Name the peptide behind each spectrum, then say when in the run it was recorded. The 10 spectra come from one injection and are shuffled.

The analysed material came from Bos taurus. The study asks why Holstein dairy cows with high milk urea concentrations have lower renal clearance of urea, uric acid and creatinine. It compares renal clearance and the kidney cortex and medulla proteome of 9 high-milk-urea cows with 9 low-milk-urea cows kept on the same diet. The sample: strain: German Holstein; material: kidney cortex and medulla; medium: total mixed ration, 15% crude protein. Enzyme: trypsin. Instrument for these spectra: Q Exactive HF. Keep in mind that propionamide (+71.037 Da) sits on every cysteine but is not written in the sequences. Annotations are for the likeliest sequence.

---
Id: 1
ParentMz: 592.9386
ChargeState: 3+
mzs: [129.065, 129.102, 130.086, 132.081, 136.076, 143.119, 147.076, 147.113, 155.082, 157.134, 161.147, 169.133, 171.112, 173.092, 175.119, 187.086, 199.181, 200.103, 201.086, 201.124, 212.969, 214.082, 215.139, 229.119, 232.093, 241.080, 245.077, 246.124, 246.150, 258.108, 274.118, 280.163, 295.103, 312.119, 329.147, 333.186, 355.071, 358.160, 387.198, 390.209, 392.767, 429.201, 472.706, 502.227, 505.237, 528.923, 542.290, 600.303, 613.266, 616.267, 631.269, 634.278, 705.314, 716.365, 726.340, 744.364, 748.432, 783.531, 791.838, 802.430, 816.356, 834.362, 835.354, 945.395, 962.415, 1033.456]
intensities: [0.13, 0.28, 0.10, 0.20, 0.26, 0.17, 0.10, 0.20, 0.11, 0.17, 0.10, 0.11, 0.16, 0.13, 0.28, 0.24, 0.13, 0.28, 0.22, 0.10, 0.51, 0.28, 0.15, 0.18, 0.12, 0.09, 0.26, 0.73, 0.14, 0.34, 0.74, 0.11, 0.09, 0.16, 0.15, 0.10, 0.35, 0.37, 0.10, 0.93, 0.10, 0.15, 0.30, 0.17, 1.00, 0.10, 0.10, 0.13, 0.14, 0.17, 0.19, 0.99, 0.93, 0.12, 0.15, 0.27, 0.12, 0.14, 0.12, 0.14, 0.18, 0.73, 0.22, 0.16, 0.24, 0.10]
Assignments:
- 175.119: y1+ +R
- 333.186: y3+ +SA
- 390.209: y4+ +G
- 505.237: y5+ +D
- 634.278: y6+ +E
- 705.314: y7+ +A
- 834.362: y8+ +E
- 962.415: y9+ +Q
- 1033.456: y10+ +A
- 274.118: b2+ +SW
- 387.198: b3+ +L
- 502.227: b4+ +D
- 631.269: b5+ +E
- 744.364: b6+ +L
- 616.267: y6-H2O+
- 816.356: y8-H2O+
- 945.395: y9-NH3+
- 472.706: y9-H2O++
- 613.266: b5-H2O+
- 726.340: b6-H2O+
- 246.124: a2+
- 716.365: a6+
- 173.092: internal EA-CO
- 200.103: internal AQ
- 201.086: internal EA
- 201.124: internal LD-CO
- 229.119: internal LD
- 245.077: internal DE
- 258.108: internal QE
- 329.147: internal AQE
- 358.160: internal LDE
Best candidate: SWLDELAQEAEDGSAR
Estimated confidence: 0.99
Retention time: 79.8 min

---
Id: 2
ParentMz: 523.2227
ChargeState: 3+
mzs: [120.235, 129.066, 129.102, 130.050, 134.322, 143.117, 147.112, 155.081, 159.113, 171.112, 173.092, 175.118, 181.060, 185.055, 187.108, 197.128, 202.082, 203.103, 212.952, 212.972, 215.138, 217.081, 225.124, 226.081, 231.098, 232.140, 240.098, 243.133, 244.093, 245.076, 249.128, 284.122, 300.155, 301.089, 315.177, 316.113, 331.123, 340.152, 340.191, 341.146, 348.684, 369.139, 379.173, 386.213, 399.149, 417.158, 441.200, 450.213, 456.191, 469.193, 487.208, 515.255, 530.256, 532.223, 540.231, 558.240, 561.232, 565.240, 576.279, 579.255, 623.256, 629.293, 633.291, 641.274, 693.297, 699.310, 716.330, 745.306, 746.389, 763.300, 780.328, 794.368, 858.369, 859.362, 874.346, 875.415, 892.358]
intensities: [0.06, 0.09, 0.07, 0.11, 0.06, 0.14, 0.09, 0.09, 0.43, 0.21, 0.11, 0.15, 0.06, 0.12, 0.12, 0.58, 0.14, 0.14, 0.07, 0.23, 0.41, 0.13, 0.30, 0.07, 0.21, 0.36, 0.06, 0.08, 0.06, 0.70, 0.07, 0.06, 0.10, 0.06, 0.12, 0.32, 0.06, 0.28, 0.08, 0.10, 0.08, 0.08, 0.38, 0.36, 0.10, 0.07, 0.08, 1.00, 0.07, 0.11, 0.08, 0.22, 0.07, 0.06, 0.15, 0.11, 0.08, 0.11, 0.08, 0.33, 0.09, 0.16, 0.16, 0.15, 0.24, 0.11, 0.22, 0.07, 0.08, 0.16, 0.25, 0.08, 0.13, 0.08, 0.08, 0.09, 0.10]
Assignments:
- 175.118: y1+ +R
- 232.140: y2+ +G
- 379.173: y3+ +M[Oxidation]
- 450.213: y4+ +A
- 579.255: y5+ +E
- 693.297: y6+ +N
- 780.328: y7+ +S
- 243.133: b2+ +EL
- 487.208: b4+ +DE
- 558.240: b5+ +A
- 315.177: y3-CH4SO+
- 386.213: y4-CH4SO+
- 515.255: y5-CH4SO+
- 716.330: y7-CH4SO+
- 763.300: y7-NH3+
- 532.223: y10-H2O++
- 225.124: b2-H2O+
- 340.152: b3-H2O+
- 469.193: b4-H2O+
- 540.231: b5-H2O+
- 641.274: b6-H2O+
- 215.138: a2+
- 316.113: internal DEA
- 331.123: internal ESN
- 417.158: internal DEAT
Best candidate: ELDEATESNEAM[Oxidation]GR
Estimated confidence: 0.99
Retention time: 21.7 min

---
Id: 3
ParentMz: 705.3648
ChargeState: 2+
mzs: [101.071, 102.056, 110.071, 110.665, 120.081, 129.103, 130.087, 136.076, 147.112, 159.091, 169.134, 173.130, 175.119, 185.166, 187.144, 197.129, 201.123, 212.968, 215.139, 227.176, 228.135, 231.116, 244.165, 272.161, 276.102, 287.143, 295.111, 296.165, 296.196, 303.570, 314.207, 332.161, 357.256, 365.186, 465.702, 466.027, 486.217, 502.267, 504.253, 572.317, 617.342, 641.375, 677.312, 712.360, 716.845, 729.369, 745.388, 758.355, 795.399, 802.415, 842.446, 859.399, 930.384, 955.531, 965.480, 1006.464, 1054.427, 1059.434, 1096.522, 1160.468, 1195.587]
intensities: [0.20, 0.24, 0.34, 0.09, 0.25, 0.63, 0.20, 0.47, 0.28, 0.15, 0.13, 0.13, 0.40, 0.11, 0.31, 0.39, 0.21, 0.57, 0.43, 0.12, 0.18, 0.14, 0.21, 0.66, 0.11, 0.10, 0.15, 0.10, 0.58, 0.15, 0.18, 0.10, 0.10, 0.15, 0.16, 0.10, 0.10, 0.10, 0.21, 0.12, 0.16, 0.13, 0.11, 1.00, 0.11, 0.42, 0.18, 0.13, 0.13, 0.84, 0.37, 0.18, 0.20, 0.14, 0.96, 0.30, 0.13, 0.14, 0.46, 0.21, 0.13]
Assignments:
- 175.119: y1+ +R
- 504.253: y5+
- 617.342: y6+ +I
- 745.388: y7+ +Q
- 802.415: y8+ +G
- 965.480: y9+ +Y
- 1096.522: y10+ +M
- 1195.587: y11+ +V
- 215.139: b2+ +LT
- 314.207: b3+ +V
- 197.129: b2-H2O+
- 296.196: b3-H2O+
- 187.144: a2+
- 332.161: internal TVM
- 101.071: immonium Q
- 136.076: immonium Y
Best candidate: LTVMYGQINGASR
Estimated confidence: 0.99
Retention time: 43.2 min

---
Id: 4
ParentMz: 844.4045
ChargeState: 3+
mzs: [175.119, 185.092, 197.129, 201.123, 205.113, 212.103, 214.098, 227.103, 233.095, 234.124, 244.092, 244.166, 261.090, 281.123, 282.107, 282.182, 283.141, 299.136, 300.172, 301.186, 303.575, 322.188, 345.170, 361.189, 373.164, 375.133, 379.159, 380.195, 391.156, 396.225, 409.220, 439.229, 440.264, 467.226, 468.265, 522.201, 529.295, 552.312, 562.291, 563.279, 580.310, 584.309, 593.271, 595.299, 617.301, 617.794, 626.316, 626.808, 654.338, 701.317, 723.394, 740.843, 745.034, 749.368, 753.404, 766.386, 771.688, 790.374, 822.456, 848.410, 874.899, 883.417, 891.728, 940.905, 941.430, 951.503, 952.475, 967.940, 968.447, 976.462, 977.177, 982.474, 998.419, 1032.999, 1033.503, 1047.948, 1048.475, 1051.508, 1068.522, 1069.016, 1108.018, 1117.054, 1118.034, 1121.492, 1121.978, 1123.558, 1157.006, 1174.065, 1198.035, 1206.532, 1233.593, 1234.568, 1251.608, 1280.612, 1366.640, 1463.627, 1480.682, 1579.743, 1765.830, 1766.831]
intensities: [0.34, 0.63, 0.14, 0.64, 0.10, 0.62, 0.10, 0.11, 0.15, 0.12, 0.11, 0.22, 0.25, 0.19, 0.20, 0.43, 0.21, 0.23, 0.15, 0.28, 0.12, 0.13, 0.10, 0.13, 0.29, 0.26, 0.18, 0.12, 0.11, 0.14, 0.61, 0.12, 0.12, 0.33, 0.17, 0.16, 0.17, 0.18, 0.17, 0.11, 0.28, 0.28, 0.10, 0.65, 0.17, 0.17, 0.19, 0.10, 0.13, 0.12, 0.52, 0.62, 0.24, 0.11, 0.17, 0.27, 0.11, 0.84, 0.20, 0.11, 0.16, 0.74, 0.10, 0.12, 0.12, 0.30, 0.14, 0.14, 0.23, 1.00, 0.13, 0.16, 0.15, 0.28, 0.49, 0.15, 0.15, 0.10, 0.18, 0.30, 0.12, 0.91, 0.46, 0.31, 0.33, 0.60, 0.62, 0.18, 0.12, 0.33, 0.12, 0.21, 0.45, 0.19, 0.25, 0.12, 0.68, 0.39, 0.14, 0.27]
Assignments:
- 175.119: y1+ +R
- 322.188: y2+ +F
- 409.220: y3+ +S
- 205.113: y3++
- 595.299: y4+ +W
- 723.394: y5+ +K
- 822.456: y6+ +V
- 951.503: y7+ +E
- 1123.558: y9+ +GD
- 1251.608: y10+ +Q
- 626.316: y10++
- 1366.640: y11+ +D
- 1480.682: y12+ +N
- 740.843: y12++
- 1579.743: y13+ +V
- 790.374: y13++
- 1765.830: y14+ +W
- 883.417: y14++
- 976.462: y15++ +W
- 1032.999: y16++ +L
- 1068.522: y17++ +A
- 1117.054: y18++ +P
- 745.034: y18+++
- 1174.065: y19++ +N
- 185.092: b2+ +SP
- 299.136: b3+ +N
- 467.226: b5+ +PA
- 580.310: b6+ +L
- 766.386: b7+ +W
- 952.475: b8+ +W
- 1280.612: b11+ +VND
- 1233.593: y10-H2O+
- 617.301: y10-H2O++
- 617.794: y10-NH3++
- 874.899: y14-NH3++
- 967.940: y15-NH3++
- 281.123: b3-H2O+
- 282.107: b3-NH3+
- 379.159: b4-NH3+
- 563.279: b6-NH3+
- 749.368: b7-NH3+
- 439.229: a5+
- 552.312: a6+
- 212.103: internal PN
- 244.092: internal DQ
- 282.182: internal PAL
- 283.141: internal NPA
- 300.172: internal LW
- 345.170: internal WW-CO
- 373.164: internal WW
- 380.195: internal PNPA
- 396.225: internal NPAL
- 654.338: internal PALWW
- 753.404: internal PALWWV
- 968.447: y15-NH3++ 13C
- 1033.503: y16++ 13C
- 1069.016: y17++ 13C
- 1766.831: y14+ 13C
Best candidate: SPNPALWWVNDQGDEVKWSFR
Estimated confidence: 0.99
Retention time: 75.5 min

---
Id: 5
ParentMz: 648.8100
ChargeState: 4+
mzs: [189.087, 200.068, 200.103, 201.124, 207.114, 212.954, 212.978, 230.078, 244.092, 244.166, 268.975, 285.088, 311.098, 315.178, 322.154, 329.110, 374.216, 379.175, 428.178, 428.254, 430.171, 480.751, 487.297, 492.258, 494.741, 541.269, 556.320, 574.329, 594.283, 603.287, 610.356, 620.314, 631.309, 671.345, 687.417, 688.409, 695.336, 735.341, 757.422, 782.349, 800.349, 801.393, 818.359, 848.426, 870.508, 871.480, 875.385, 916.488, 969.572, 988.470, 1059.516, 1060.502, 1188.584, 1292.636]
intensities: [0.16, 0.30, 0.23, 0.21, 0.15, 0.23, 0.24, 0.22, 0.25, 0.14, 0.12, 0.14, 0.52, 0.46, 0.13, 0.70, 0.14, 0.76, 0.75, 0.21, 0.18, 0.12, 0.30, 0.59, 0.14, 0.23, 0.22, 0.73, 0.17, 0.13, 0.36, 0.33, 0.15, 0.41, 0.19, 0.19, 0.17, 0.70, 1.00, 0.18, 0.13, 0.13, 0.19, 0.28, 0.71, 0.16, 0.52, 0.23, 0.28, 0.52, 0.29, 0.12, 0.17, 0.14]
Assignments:
- 322.154: y2+ +M[Oxidation]R
- 379.175: y3+ +G
- 492.258: y4+ +L
- 620.314: y5+ +Q
- 735.341: y6+ +D
- 848.426: y7+ +L
- 818.359: b7+
- 875.385: b8+ +G
- 988.470: b9+ +L
- 494.741: b9++
- 1059.516: b10+ +A
- 594.283: b11++ +Q
- 315.178: y3-CH4SO+
- 556.320: y5-CH4SO+
- 603.287: y5-NH3+
- 671.345: y6-CH4SO+
- 800.349: b7-H2O+
- 430.171: internal QWD
Best candidate: YTEHSTVGLAQQWDQLDQLGM[Oxidation]R
Estimated confidence: 0.99
Retention time: 60.4 min

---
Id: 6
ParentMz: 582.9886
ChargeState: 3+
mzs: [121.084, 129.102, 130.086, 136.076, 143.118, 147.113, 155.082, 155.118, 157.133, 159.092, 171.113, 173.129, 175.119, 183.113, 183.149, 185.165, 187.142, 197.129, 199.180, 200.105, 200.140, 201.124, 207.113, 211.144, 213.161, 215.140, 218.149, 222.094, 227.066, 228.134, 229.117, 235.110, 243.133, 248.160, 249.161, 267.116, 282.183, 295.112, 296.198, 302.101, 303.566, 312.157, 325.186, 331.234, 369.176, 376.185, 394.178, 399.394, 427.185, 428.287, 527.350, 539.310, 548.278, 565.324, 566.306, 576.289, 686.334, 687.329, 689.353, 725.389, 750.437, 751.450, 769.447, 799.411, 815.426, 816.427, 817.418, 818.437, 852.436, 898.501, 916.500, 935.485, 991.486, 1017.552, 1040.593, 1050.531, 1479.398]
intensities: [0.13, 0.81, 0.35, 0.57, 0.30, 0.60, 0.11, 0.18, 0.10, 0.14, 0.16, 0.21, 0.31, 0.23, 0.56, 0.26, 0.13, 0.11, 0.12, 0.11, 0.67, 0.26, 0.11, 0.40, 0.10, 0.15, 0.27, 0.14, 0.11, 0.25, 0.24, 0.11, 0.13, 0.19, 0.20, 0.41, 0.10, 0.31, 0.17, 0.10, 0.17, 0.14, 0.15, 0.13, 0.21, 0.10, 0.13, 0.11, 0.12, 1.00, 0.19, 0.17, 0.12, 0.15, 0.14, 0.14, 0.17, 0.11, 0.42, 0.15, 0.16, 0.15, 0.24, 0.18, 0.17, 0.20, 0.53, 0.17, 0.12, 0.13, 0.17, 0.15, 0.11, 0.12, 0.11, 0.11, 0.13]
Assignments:
- 147.113: y1+ +K
- 218.149: y2+ +A
- 331.234: y3+ +L
- 428.287: y4+ +P
- 527.350: y5+ +V
- 769.447: y7+ +NQ
- 898.501: y8+ +E
- 539.310: y15+++
- 295.112: b2+ +MY
- 394.178: b3+ +V
- 129.102: y1-H2O+
- 130.086: y1-NH3+
- 200.140: y2-H2O+
- 201.124: y2-NH3+
- 267.116: a2+
- 282.183: internal PLA
- 325.186: internal QVP
- 136.076: immonium Y
Best candidate: MYVLTVAAENQVPLAK
Estimated confidence: 0.99
Retention time: 61.6 min

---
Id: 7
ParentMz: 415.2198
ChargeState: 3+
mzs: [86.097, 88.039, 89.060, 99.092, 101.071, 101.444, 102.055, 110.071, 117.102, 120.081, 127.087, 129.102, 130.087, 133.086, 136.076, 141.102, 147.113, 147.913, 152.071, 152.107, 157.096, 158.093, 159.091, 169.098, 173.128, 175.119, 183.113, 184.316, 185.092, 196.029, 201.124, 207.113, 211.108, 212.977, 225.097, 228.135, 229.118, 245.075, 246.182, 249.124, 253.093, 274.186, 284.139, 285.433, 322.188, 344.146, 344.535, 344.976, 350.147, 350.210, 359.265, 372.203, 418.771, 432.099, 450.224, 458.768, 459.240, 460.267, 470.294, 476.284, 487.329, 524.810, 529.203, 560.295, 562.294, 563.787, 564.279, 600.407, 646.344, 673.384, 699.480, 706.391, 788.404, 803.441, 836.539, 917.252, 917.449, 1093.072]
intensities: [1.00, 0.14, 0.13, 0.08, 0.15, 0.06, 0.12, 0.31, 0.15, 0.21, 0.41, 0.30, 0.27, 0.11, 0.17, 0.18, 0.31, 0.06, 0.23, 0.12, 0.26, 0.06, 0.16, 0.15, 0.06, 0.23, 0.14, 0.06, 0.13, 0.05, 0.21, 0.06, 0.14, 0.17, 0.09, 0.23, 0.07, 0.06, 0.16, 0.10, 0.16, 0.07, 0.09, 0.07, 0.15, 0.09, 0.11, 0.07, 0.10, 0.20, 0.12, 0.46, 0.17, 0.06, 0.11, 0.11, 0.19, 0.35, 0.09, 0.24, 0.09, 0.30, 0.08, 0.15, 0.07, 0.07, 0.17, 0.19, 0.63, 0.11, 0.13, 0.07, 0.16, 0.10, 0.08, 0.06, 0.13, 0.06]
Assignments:
- 175.119: y1+ +R
- 322.188: y2+ +F
- 560.295: y4+ +TH
- 673.384: y5+ +L
- 788.404: y6+ +D
- 917.449: y7+ +E
- 228.135: b2+ +VQ
- 158.093: y1-NH3+
- 450.224: y7-H2O++
- 563.787: y9-H2O++
- 564.279: y9-NH3++
- 211.108: b2-NH3+
- 344.146: internal VED
- 86.097: immonium L/I
- 88.039: immonium D
- 101.071: immonium Q
- 102.055: immonium E
- 110.071: immonium H
- 120.081: immonium F
Best candidate: VQVEDLTHFR
Estimated confidence: 0.99
Retention time: 46.9 min

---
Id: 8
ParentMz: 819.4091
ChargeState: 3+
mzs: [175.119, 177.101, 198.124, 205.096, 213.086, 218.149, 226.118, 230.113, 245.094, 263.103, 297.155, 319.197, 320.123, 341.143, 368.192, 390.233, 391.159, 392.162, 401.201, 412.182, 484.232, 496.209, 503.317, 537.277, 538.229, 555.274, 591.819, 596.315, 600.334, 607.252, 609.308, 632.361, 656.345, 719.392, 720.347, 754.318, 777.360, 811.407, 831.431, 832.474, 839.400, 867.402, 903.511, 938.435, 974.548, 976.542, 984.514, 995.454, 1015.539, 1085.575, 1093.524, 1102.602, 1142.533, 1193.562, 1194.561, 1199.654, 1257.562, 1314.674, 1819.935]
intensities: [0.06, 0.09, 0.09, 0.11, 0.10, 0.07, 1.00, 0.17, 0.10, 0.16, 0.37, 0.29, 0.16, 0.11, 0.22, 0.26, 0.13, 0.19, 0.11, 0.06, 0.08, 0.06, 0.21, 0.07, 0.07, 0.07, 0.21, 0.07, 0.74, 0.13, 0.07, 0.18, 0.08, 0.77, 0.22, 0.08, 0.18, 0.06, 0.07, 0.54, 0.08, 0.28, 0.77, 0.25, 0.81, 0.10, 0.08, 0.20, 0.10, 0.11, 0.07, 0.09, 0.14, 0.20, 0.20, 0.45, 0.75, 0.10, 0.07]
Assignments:
- 218.149: y2+ +AK
- 319.197: y3+ +T
- 390.233: y4+ +A
- 503.317: y5+ +I
- 632.361: y6+ +E
- 719.392: y7+ +S
- 832.474: y8+ +L
- 903.511: y9+ +A
- 974.548: y10+ +A
- 1102.602: y11+ +Q
- 1199.654: y12+ +P
- 600.334: y12++
- 1314.674: y13+ +D
- 720.347: b6+
- 867.402: b7+ +F
- 938.435: b8+ +A
- 995.454: b9+ +G
- 1142.533: b10+ +F
- 1257.562: b11+ +D
- 1085.575: y11-NH3+
- 591.819: y12-NH3++
- 1193.562: b11-CH4SO+
- 177.101: internal GF-CO
- 198.124: internal PQ-CO
- 205.096: internal GF
- 213.086: internal DP
- 226.118: internal PQ
- 245.094: internal PM[Oxidation]
- 263.103: internal FD
- 297.155: internal PQA
- 320.123: internal GFD
- 341.143: internal DPQ
- 368.192: internal PQAA
- 391.159: internal AGFD
- 392.162: internal PM[Oxidation]F
- 401.201: internal ALSE
- 412.182: internal DPQA
- 607.252: internal PM[Oxidation]FSQ
- 754.318: internal PM[Oxidation]FSQF
- 1194.561: b11-CH4SO+ 13C
Best candidate: LPM[Oxidation]FSQFAGFDPQAALSEIATAK
Estimated confidence: 0.99
Retention time: 81.3 min

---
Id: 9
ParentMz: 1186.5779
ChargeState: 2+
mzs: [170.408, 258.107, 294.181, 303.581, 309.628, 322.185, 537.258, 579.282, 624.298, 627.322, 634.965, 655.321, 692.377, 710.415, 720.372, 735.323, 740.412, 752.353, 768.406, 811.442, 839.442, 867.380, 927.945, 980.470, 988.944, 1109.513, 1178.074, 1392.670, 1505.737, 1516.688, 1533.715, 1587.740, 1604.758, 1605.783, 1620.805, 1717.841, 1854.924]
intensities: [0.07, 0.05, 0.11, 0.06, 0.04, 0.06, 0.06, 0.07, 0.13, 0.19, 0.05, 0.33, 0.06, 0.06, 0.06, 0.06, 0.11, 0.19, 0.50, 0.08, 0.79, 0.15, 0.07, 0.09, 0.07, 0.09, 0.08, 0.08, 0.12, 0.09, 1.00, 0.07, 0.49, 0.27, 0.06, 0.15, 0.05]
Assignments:
- 294.181: y2+ +FK
- 624.298: y5+ +SNE
- 752.353: y6+ +Q
- 867.380: y7+ +D
- 980.470: y8+ +I
- 1109.513: y9+ +E
- 1533.715: y13+
- 1604.758: y14+ +A
- 1717.841: y15+ +L
- 927.945: y16++ +H
- 655.321: b5+
- 768.406: b6+ +L
- 839.442: b7+ +A
- 1620.805: b14+
- 735.323: y6-NH3+
- 1516.688: y13-NH3+
- 1587.740: y14-NH3+
- 627.322: a5+
- 740.412: a6+
- 811.442: a7+
- 1178.074: precursor-NH3++
- 258.107: internal QE
- 322.185: internal HLA
Best candidate: FLQEHLAPQAQEIDQSNEFK
Estimated confidence: 0.99
Retention time: 49.3 min

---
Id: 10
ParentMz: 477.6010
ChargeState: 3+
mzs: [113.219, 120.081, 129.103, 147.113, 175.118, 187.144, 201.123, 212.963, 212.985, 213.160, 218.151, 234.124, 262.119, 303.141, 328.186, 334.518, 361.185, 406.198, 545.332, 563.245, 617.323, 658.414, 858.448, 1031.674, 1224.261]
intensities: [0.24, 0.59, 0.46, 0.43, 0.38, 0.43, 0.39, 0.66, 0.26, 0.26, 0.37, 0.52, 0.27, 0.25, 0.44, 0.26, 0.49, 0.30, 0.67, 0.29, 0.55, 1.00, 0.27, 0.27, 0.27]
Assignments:
- 147.113: y1+ +K
- 218.151: y2+ +A
- 545.332: y5+ +VDI
- 658.414: y6+ +I
- 262.119: b2+ +NF
- 361.185: b3+ +V
- 563.245: b5+ +DS
- 129.103: y1-H2O+
- 201.123: y2-NH3+
- 234.124: a2+
- 213.160: internal IV
- 328.186: internal IVD
- 120.081: immonium F
Best candidate: NFVDSPIIVDIAK
Estimated confidence: 0.99
Retention time: 70.7 min